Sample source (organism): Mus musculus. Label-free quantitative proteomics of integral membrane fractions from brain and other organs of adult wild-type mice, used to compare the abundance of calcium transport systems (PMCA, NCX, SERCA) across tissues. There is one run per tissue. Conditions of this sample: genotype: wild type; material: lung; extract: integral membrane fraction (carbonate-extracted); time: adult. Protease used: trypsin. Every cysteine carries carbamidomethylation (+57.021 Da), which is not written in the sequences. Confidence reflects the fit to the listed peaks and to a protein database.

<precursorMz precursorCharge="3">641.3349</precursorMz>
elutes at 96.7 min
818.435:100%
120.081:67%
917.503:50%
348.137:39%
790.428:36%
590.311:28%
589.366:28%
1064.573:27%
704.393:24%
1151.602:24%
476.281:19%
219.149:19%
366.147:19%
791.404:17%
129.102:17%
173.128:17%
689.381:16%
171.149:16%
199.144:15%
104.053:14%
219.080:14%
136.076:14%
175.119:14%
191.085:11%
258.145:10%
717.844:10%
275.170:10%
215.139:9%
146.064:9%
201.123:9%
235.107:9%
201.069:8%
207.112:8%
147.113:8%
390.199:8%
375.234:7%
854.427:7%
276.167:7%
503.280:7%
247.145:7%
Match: VVAQGFSSAN[Deamidated]GITVSLDQK
Conf.: 75%
Also possible: VVAQ[Deamidated]GFSSANGITVSLDQK (5%)
Fragment assignments, taking the likeliest candidate: imm F 120.081, y7 790.428, y5 590.311, y1-H2O 129.102, y6 689.381, a2 171.149, b2 199.144, y2-NH3 258.145, y2 275.170, y1 147.113, y3 390.199, y4 503.280